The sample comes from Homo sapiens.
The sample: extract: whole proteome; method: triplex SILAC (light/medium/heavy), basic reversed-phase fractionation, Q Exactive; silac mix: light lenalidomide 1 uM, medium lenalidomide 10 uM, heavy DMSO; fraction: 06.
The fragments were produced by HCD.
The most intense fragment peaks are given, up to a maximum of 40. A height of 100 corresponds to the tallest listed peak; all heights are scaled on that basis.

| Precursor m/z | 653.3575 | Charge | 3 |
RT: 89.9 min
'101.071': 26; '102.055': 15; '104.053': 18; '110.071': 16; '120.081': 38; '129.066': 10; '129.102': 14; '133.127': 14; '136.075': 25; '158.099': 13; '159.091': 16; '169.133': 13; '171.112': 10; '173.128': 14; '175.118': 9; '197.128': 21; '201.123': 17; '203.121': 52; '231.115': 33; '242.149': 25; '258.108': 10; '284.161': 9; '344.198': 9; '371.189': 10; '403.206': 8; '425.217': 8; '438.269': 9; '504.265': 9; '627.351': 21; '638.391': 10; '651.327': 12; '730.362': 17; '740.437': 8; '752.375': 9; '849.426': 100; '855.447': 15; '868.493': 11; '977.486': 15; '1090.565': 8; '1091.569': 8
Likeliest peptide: MVISPVIQLQPTFTPMR (confidence 99%)
Modified residues: none; Elemental formula: C89H148N22O23S2; Monoisotopic mass: 1957.0529 Da; Precursor mass error: -1.1 ppm; Matched intensity: 71%; Protein's organism: Homo sapiens; Residues the ladder does not order: M1-V2, S4-V6, F13-T14, P15-M16
Identified fragments:
101.071,immonium Q
104.053,immonium M
120.081,immonium F
169.133,int. PV-CO
173.128,int. IS-CO
175.118,y1
197.128,int. PV
201.123,int. IS
203.121,a2
231.115,b2
242.149,int. IQ
284.161,int. SPV
344.198,b3
403.206,y3
425.217,y7 2+
438.269,int. PVIQ
627.351,b6
651.327,y5
740.437,b7
752.375,y6
849.426,y7
868.493,b8
977.486,y8
1090.565,y9
1091.569,y9 13C